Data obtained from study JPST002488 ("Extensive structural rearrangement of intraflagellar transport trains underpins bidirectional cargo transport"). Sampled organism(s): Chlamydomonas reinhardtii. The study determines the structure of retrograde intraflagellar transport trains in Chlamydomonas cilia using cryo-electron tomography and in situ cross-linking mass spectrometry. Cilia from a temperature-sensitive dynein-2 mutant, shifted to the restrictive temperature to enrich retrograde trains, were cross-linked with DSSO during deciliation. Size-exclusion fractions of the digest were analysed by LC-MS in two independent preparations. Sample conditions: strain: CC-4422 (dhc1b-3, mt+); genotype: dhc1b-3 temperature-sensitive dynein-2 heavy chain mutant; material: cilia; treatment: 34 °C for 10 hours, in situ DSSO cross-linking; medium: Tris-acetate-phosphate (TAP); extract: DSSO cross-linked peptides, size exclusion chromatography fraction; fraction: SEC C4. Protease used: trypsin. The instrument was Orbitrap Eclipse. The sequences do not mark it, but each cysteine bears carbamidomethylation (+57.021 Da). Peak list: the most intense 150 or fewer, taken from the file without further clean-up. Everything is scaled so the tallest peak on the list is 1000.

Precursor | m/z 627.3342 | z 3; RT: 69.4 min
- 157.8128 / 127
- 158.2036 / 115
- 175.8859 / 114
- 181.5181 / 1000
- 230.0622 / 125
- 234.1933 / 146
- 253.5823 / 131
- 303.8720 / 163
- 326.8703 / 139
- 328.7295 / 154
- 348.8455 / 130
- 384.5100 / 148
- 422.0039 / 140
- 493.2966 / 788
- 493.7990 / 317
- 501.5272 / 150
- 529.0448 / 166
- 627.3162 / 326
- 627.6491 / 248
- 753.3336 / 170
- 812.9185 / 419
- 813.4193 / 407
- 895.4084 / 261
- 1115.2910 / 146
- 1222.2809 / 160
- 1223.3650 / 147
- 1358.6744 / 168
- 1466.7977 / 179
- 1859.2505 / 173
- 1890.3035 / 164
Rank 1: AAIADCHGVPM(+15.99)LLNLIR
Match probability: 0.60
Other contenders: something else 0.40
Fragment assignments:
493.2966,y8^2
812.9185,y14^2
895.4084,b9
493.7990,y8^2 13C
813.4193,y14^2 13C